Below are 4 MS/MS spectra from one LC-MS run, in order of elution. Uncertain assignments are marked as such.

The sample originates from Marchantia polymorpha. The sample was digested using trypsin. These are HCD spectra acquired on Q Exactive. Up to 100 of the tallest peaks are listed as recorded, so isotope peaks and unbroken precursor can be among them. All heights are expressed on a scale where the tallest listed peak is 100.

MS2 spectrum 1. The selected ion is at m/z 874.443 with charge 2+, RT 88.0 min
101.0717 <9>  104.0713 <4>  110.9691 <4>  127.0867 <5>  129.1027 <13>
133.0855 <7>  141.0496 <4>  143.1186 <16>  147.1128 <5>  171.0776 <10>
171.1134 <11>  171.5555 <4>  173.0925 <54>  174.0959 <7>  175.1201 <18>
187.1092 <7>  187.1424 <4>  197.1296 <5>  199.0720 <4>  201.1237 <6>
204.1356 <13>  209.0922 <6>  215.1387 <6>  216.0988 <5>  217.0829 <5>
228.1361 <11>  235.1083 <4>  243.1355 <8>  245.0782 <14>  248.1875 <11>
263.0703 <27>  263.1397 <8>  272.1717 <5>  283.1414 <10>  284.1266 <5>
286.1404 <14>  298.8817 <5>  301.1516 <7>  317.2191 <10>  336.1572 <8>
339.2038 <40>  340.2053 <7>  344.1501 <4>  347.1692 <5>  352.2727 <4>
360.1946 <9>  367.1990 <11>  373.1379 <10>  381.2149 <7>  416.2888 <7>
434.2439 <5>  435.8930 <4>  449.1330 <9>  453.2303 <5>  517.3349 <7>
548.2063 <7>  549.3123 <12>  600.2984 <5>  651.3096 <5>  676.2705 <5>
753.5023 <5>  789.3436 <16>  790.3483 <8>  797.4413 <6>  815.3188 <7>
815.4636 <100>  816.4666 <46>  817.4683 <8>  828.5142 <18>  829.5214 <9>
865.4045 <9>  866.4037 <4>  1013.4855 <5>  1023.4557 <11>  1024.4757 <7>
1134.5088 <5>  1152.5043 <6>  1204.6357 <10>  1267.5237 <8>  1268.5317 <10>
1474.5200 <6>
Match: AVDEQSSSDPTLTVLGK via the M+1 peak (0.99)
Intensity explained: 17%; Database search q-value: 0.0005
Ion assignments:
  828.51 y8
  143.12 a2
  286.14 b3
  204.14 y2
  129.10 y1-H2O
  171.11 b2
  317.22 y3
  1204.64 y12
  101.07 Imm-Q
  829.52 y8 isotope
  187.11 y2-NH3
  416.29 y4
  517.33 y5
  147.11 y1

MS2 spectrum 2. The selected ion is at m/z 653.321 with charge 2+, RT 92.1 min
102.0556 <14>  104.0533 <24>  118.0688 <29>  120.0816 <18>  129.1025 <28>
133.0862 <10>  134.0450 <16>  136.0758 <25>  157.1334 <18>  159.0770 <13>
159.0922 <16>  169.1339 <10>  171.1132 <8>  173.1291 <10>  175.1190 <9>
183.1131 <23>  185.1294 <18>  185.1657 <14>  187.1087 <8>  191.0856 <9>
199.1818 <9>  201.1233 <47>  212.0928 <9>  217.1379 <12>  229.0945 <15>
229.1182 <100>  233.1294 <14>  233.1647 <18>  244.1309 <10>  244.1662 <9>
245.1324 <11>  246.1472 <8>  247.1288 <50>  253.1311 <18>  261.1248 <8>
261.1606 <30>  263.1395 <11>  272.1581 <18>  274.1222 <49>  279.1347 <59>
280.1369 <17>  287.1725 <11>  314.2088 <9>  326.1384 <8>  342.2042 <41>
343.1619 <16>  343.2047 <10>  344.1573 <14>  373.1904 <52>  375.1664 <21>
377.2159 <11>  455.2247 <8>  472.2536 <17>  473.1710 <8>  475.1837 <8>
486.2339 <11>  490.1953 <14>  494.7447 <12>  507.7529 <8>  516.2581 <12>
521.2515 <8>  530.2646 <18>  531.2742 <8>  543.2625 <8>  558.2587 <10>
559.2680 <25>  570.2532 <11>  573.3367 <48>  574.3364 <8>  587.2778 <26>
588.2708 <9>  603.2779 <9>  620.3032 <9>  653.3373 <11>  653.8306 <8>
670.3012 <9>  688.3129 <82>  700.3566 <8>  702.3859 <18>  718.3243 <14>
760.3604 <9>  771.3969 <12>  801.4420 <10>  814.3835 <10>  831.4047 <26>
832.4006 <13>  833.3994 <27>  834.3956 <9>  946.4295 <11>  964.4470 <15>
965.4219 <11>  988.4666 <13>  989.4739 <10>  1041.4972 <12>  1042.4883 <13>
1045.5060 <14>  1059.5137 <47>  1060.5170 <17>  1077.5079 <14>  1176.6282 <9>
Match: LDLMDKGTNALD (0.99)
Intensity explained: 35%; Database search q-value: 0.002; Specificity: one end was not made by the enzyme
Ion assignments:
  229.12 b2
  247.13 y2
  201.12 a2
  1059.51 b10
  342.20 b3
  833.40 y8
  104.05 Imm-M
  375.17 int(MDK)
  530.26 b10(2+)
  1060.52 b10 isotope
  134.05 y1
  964.45 y9
  1077.51 y10
  344.16 int(GTNA)
  1042.49 b10-NH3
  988.47 b9
  494.74 b9(2+)
  1041.50 b10-H2O
  486.23 b9-NH3(2+)
  570.25 b5-H2O
  946.43 y9-H2O
  287.17 int(KGT)
  343.20 b3 isotope
  989.47 b9 isotope
  314.21 a3
  834.40 y8 isotope
  588.27 b5
  521.25 b10-H2O(2+)
  455.22 b4-H2O
  700.36 y7-H2O
  475.18 int(DLMD)

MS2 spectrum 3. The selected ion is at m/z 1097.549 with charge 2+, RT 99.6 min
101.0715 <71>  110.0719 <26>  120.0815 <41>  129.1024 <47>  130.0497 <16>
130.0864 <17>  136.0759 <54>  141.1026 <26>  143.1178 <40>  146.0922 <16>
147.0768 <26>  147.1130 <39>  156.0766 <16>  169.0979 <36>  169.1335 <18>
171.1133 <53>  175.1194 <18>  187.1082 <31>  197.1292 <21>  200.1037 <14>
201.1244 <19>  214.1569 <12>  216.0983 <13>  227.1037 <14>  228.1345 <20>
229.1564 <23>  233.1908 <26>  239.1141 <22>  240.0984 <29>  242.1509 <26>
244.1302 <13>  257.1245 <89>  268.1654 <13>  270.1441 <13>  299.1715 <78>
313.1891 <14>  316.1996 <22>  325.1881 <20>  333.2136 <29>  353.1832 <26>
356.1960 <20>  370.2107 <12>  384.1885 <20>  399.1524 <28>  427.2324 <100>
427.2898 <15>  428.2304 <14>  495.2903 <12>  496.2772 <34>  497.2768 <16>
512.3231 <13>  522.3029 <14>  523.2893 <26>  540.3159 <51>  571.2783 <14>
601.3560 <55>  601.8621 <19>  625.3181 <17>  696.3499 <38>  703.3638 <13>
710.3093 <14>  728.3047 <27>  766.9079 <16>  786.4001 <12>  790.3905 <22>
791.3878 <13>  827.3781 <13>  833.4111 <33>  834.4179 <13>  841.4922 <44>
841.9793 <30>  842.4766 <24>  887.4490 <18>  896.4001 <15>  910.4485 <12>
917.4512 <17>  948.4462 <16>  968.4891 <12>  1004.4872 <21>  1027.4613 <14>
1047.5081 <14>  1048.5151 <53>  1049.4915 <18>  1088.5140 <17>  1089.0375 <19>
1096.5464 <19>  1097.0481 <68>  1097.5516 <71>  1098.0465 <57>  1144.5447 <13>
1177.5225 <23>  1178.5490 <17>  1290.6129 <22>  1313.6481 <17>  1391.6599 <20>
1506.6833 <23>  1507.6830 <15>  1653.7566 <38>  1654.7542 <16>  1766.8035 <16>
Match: AVQQIFDTLESQHAEYSVK via the M+1 peak (0.99)
Intensity explained: 49%; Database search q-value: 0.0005; From protein: Kinesin motor domain-containing protein (AXG93_4413s1040, A0A176W369)
Ion assignments:
  427.23 b4
  299.17 b3
  101.07 Imm-Q
  1097.55 precursor(2+) isotope
  1097.05 precursor(2+)
  1098.05 precursor(2+) 2nd isotope
  136.08 Imm-Y
  171.11 b2
  1048.52 y9
  540.32 b5
  129.10 y1-H2O
  120.08 Imm-F
  143.12 a2
  147.11 y1
  1653.76 y14
  696.35 y6
  496.28 y4
  833.41 y7
  333.21 y3
  110.07 Imm-H
  523.29 b5-NH3
  1506.68 y13
  229.16 y2-NH3
  1290.61 y11
  1391.66 y12
  625.32 y5
  130.09 y1-NH3
  1088.51 precursor-NH3(2+)
  1654.75 y14 isotope
  497.28 y4 isotope
  1507.68 y13 isotope
  522.30 b5-H2O
  827.38 y14(2+)
  834.42 y7 isotope
  370.21 int(QQI)

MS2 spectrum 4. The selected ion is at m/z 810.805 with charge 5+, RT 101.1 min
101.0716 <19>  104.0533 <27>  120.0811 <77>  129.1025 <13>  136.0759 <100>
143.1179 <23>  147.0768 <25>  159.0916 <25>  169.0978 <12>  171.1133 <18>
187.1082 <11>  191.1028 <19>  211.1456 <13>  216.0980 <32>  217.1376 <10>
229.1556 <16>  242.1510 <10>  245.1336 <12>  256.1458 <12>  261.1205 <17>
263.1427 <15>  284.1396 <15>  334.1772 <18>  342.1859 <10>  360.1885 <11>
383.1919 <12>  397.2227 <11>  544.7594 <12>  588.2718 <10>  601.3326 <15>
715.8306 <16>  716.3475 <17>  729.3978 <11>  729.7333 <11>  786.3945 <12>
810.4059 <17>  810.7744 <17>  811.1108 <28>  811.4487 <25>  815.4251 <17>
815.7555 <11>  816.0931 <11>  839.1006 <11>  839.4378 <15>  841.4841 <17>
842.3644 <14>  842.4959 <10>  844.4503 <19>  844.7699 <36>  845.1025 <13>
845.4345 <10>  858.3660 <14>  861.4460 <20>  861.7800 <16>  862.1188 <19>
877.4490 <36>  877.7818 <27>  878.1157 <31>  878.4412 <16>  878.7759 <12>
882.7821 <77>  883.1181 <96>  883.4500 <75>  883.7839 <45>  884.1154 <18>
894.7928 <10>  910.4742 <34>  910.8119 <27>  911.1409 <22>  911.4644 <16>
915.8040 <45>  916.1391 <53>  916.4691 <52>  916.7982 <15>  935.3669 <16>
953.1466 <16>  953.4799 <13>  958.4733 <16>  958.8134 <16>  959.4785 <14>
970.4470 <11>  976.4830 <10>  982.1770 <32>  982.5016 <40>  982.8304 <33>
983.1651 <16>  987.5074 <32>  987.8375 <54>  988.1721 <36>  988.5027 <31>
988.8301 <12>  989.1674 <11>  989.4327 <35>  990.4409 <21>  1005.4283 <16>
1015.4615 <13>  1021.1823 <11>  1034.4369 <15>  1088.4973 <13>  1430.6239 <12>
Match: MPTPVDSGGFVSQVDSSGDGLRPLPSVMHPSRPPIM[Oxidation]QR via the M+2 peak (0.35) or MPTPVDSGGFVSQVDSSGDGLRPLPSVM[Oxidation]HPSRPPIMQR via the M+2 peak (0.35) or other (0.30)
Ion assignments, assuming the first:
  883.12 y24(3+) isotope
  120.08 Imm-F
  882.78 y24(3+)
  883.45 y24(3+) 2nd isotope
  987.84 y27(3+) isotope
  916.14 y25(3+) isotope
  916.47 y25(3+) 2nd isotope
  883.78 y24(3+) 3rd isotope
  915.80 y25(3+)
  988.17 y27(3+) 2nd isotope
  989.43 b10
  987.51 y27(3+)
  988.50 y27(3+) 3rd isotope
  104.05 Imm-M
  990.44 b10 isotope
  101.07 Imm-Q
  844.45 y23(3+)
  334.18 y8(3+)
  815.43 y22(3+)
  958.47 y26(3+)
  958.81 y26(3+) isotope
  916.80 y25(3+) 3rd isotope
  842.36 b9
  1088.50 b11
  816.09 y22(3+) 2nd isotope
  815.76 y22(3+) isotope